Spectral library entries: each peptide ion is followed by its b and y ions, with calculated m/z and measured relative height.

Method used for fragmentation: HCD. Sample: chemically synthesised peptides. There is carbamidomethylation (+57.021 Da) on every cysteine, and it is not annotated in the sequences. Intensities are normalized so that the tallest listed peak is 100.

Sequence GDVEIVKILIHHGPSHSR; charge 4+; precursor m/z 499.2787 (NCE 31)
640.316 [100] y6
389.191 [88] y7++
627.347 [81] y11++
691.394 [69] y12++
574.997 [63] y15+++
570.805 [54] y10++
741.414 [47] b7
740.928 [45] y13++
608.020 [44] y16+++
777.375 [39] y7
457.721 [37] y8++
583.295 [36] y5
531.983 [32] y14+++
514.251 [30] b5
173.056 [26] b2
461.265 [24] y12+++
494.288 [21] y13+++
914.434 [18] y8
797.470 [15] y14++
320.662 [14] y6++
401.167 [14] b4
272.124 [13] b3
486.242 [12] y4
854.498 [8] b8
175.119 [7] y1
861.992 [7] y15++
1027.518 [6] y9
613.319 [4] b6
399.210 [3] y3
259.797 [2] y7+++
646.362 [2] y17+++
200.109 [1] y3++

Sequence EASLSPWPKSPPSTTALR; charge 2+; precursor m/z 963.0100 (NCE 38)
1154.653 [100] y11
842.473 [69] y8
929.505 [40] y9
1437.785 [24] y13
175.119 [15] y1
288.119 [15] b3
745.420 [11] y7
1057.600 [11] y10
1340.732 [11] y12
577.830 [9] y11++
1524.817 [5] y14
201.087 [4] b2
359.240 [2] y3
460.288 [2] y4
488.235 [2] b5
585.288 [2] b6
670.870 [2] y12++
719.396 [2] y13++
762.912 [2] y14++
898.489 [2] y17++

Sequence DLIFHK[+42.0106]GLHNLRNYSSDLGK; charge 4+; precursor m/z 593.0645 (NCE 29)
676.685 [100] y17+++
714.380 [80] y18+++
627.662 [66] y16+++
229.118 [43] b2
317.218 [26] y3
872.460 [24] y15++
787.408 [21] y14++
685.013 [19] b17+++
204.134 [13] y2
633.826 [10] y11++
702.355 [10] y12++
147.113 [9] y1
342.202 [9] b3
581.976 [8] y15+++
1027.016 [7] b17++
940.990 [6] y16++
468.572 [4] y12+++
525.274 [3] y14+++
969.503 [3] b16++
576.804 [2] y10++
606.309 [2] y6
626.330 [2] b5
741.715 [2] b19+++
758.897 [2] y13++
853.457 [2] b7
966.541 [2] b8
519.277 [1] y5
552.303 [1] b9++
752.075 [1] y19+++
796.435 [1] b6

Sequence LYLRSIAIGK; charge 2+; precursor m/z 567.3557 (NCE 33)
817.493 [100] b7
204.134 [83] y2
930.577 [53] b8
147.113 [31] y1
987.599 [26] b9
317.218 [17] y3
746.456 [15] b6
857.557 [14] y8
277.155 [8] b2
388.255 [8] y4
1020.620 [8] y9
510.814 [7] y9++
546.340 [7] b4
633.372 [7] b5
744.473 [4] y7
429.282 [3] y8++
409.250 [2] b7++
588.372 [2] y6

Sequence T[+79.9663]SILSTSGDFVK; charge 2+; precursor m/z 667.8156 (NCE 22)
953.494 [100] y9
840.410 [97] y8
382.137 [64] b3
753.378 [35] y7
652.330 [19] y6
565.298 [16] y5
147.113 [13] y1
1153.610 [10] y11
533.793 [8] y10++
1066.578 [8] y10
495.221 [7] b4
246.181 [4] y2
393.250 [4] y3
582.253 [4] b5
269.053 [2] b2
508.277 [2] y4

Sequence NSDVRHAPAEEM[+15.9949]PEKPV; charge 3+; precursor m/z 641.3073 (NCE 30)
215.139 [100] y2
780.375 [34] b7
677.296 [30] b12++
603.779 [24] b11++
571.774 [21] y10++
854.391 [20] b15++
790.344 [18] b14++
390.691 [17] b7++
569.329 [16] y5
572.279 [13] b5
539.257 [12] b10++
709.338 [10] b6
343.234 [9] y3
474.736 [7] b9++
845.407 [7] y7
202.082 [6] b2
1142.540 [6] y10
1353.585 [6] b12
607.292 [5] y11++
860.920 [4] y15++
1077.507 [4] b10
1206.550 [4] b11
285.168 [3] y5++
317.109 [3] b3
439.217 [3] b8++
716.365 [3] y6
753.872 [3] y13++
948.465 [3] b9
974.450 [3] y8
1045.487 [3] y9
358.686 [2] y6++
803.406 [2] y14++
904.436 [2] y16++

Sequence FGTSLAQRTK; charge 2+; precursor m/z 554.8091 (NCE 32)
603.357 [100] y5
803.473 [51] y7
481.275 [45] y9++
716.441 [43] y6
452.764 [41] y8++
205.097 [35] b2
532.320 [33] y4
402.240 [22] y7++
961.543 [21] y9
904.521 [17] y8
306.145 [15] b3
404.262 [12] y3
147.113 [8] y1
358.724 [7] y6++
248.160 [6] y2
393.177 [5] b4
506.261 [4] b5
861.458 [4] b8
302.182 [3] y5++

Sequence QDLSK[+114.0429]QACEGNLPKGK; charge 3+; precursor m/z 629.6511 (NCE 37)
429.282 [100] y4
204.134 [39] y2
713.430 [29] y7
1002.504 [19] y9
147.113 [18] y1
842.473 [17] y8
244.093 [14] b2
542.366 [13] y5
332.229 [11] y3
1073.541 [11] y10
443.225 [8] b7++
444.209 [8] b4
686.347 [7] b5

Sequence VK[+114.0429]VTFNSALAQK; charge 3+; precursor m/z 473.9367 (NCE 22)
459.293 [100] y4
617.362 [77] y6
530.330 [56] y5
689.398 [50] b5
346.208 [44] y3
731.405 [30] y7
542.330 [28] b4
445.740 [23] b7++
402.224 [18] b6++
803.441 [16] b6
342.214 [12] b2
366.206 [12] y7++
230.150 [11] y4++
147.113 [10] y1
309.184 [10] y6++
890.473 [10] b7
275.171 [8] y2
961.510 [8] b8
441.282 [6] b3
345.203 [5] b5++
660.867 [4] y11++
271.668 [3] b4++
878.473 [3] y8

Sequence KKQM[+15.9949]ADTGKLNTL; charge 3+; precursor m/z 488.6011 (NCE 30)
132.102 [100] y1
359.681 [96] b6++
666.851 [91] b12++
233.150 [83] y2
645.393 [79] y6
746.441 [73] y7
616.327 [71] b11++
129.102 [63] b2++
559.305 [37] b10++
861.468 [31] y8
668.350 [27] y12++
502.763 [24] b9++
718.355 [20] b6
302.168 [16] b5++
410.205 [13] b7++
532.291 [13] b4
603.328 [13] b5
257.197 [12] b2
876.424 [11] b8
438.716 [9] b8++
588.372 [9] y5
347.193 [7] y3
373.724 [7] y7++
385.256 [7] b3
460.277 [7] y4
266.649 [5] b4++
819.403 [5] b7